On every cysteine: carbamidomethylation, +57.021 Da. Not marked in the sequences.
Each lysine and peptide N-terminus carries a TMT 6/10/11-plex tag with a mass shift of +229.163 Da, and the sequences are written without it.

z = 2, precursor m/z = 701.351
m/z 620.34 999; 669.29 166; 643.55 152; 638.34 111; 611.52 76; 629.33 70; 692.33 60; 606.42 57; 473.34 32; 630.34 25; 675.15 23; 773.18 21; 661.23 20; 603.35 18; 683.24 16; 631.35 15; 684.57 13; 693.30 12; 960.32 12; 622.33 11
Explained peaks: none made
Plausible peptides: no peptide assigned

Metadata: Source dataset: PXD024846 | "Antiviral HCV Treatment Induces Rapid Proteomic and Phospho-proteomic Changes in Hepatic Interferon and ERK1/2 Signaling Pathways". Source organism: Homo sapiens. The sample: material: liver biopsy; clinical group: chronic hepatitis C virus infection; treatment: before and after direct-acting antiviral therapy mixed in TMT plex. Note that the instrument was Orbitrap Fusion. Fragments were measured at unit resolution, so match them within 0.5 m/z.